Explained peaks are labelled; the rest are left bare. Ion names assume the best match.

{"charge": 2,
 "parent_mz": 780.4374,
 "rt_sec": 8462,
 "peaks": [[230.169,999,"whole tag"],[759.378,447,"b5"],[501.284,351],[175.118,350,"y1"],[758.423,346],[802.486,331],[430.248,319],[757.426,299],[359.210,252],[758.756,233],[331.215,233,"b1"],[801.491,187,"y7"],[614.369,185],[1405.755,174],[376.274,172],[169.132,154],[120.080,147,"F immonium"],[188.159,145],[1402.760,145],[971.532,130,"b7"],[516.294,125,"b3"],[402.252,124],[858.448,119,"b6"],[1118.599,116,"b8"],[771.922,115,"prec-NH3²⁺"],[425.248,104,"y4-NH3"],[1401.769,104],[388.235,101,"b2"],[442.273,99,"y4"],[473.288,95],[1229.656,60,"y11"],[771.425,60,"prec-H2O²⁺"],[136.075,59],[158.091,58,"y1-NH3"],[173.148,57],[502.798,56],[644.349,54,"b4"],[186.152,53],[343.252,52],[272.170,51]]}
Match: (tmt)-TGQQDVLFPVAR (confidence 0.99)
PTMs: a TMT 6/10/11-plex tag on the N-terminus; Mass error: -4.3 ppm; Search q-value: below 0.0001; Protein: Alanine--tRNA ligase, mitochondrial (Aars2, D3ZX08); Residues: 581-592; Taxon: Rattus norvegicus; Neutral mass: 1558.860 Da; Residues whose order the peaks leave open: P9-A11

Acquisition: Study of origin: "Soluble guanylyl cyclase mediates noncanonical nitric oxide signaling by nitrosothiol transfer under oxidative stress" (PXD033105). Organisms in this study: Mus musculus and Rattus norvegicus. The study asks how soluble guanylyl cyclase (GC1) alpha subunit transfers nitrosothiols to other proteins (transnitrosation) under oxidative stress, including to oxidized thioredoxin 1 and RhoA. Cysteine S-nitrosation targets were identified by TMT-labelled quantitative proteomics with biotin-switch enrichment of modified peptides. Peptides were produced with trypsin as the protease. MS/MS acquired on Q Exactive HF.